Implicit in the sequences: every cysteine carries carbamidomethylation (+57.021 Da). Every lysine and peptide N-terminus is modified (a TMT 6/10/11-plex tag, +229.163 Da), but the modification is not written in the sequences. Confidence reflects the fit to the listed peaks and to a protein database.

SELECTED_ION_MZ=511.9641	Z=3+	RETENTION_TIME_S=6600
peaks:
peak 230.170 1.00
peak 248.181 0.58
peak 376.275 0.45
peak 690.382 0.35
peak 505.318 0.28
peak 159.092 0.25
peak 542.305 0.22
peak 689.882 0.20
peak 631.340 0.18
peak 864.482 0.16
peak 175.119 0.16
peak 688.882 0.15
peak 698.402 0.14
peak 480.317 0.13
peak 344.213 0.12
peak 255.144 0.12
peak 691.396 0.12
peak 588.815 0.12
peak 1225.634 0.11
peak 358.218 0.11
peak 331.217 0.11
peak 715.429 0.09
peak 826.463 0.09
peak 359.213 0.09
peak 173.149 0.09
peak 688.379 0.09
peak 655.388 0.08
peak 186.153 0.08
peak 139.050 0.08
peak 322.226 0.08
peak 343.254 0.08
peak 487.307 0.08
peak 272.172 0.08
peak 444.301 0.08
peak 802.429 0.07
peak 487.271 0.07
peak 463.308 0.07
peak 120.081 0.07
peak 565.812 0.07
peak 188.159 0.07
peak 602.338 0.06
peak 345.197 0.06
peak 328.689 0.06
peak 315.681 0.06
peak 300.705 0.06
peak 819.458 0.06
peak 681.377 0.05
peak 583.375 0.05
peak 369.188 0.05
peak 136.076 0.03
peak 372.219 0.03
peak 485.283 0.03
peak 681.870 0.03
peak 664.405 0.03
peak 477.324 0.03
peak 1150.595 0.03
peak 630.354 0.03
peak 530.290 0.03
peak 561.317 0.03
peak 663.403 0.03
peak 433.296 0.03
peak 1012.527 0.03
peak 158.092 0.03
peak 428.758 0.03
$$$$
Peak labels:
376.275  y1
505.318  y2
691.396  y3
819.458  y4
602.338  y7 2+
331.217  b1
444.301  b2
300.705  b3 2+
715.429  b4
358.218  b4 2+
487.307  y2-H2O
802.429  y4-NH3
583.375  b3-NH3
698.402  b4-NH3
826.463  b5-NH3
159.092  immonium W
230.170  cleaved tag
Possible peptides:
1. TLRDQWEK (99%)
Modifications: only the fixed ones | Molecular formula: C63[13C]8H114N16[15N]2O19 | Calculated mass: 1532.8717 Da | Mass error: -0.8 ppm | Explained intensity: 41% | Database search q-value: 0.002 | Protein: DNA-directed RNA polymerase, mitochondrial (POLRMT, O00411) | Position in protein: 436-443 | Protein's organism: Homo sapiens | Neutral mass: 1532.870 Da | Order taken from the database: none

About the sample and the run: The sample was sourced from Homo sapiens. Conditions of this sample: material: lung tissue; clinical group: never-smoker lung adenocarcinoma without EGFR or ALK alteration; extract: tryptic peptides, high-pH reversed-phase fraction, global proteome; fraction: 23. Enzymatic digestion was performed using trypsin. The instrument in this experiment was Q Exactive; ions were fragmented by HCD.